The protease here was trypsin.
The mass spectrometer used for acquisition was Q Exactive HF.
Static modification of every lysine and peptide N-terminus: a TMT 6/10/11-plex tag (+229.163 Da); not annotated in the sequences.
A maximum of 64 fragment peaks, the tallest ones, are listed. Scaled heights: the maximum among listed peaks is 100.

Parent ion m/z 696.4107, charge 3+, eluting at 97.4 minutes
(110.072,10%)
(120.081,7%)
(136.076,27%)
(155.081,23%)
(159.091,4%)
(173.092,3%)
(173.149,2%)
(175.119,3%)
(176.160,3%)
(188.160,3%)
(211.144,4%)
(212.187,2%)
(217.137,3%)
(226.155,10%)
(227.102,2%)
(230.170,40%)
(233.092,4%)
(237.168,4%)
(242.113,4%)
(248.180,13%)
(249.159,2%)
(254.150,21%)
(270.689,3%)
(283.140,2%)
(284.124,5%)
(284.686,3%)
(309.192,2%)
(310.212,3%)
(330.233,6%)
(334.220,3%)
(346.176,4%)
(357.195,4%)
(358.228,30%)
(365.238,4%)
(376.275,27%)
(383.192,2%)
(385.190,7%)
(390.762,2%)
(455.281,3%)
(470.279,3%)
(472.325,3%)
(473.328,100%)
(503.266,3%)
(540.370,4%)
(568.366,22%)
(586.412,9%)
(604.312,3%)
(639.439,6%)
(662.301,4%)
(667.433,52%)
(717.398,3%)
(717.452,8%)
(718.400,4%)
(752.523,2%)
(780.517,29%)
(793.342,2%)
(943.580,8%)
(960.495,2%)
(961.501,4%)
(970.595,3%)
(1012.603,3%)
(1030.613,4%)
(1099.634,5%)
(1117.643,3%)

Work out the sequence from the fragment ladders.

Converting the precursor at m/z 696.4107 (3+) to neutral mass gives 2086.210 Da.

For the y series, read from the C-terminus and start from water plus a proton (19.018):
y1 376.275: +357.257 = K(+229.16)
y2 473.328: +97.053 = P
y3 586.412: +113.084 = L/I
y4 717.452: +131.040 = M
y? 970.595: +253.143 = perhaps P + R (order unknown)
From the final y ion to the whole peptide (MH+): 1116.62 = residues not identified by this step

The b ladder begins at 1.007 (a proton) and is read from the N-terminus:
b1 358.228: +357.221 = Q with the terminal +229.16
b2 455.281: +97.053 = P
b3 568.366: +113.085 = L/I
b4 667.433: +99.067 = V
b5 780.517: +113.084 = L/I
b6 943.580: +163.063 = Y
b7 1030.613: +87.033 = S
b8 1117.643: +87.030 = S

Partial sequence: QPLVLYSS<gap 253.143>MLPK. I and L are not distinguished.

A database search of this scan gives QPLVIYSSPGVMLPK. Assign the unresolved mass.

253.143 = PGV (calculated 253.143)
The peptide's calculated mass is 2086.227 Da.

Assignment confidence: secure
Peaks accounted for: 376.28 = y_1, 473.33 = y_2, 237.17 = y_2++, 586.41 = y_3, 717.45 = y_4, 970.60 = y_7, 358.23 = b_1, 455.28 = b_2, 568.37 = b_3, 667.43 = b_4, 780.52 = b_5, 943.58 = b_6, 1030.61 = b_7, 1117.64 = b_8, 1012.60 = b_7-H2O, 1099.63 = b_8-H2O, 330.23 = a_1, 540.37 = a_3, 639.44 = a_4, 752.52 = a_5, 155.08 = int. PG, 211.14 = int. PL, 242.11 = int. SPG, 254.15 = int. PGV, 310.21 = int. PLV, 385.19 = int. PGVM, 136.08 = imm. Y, 230.17 = tag ion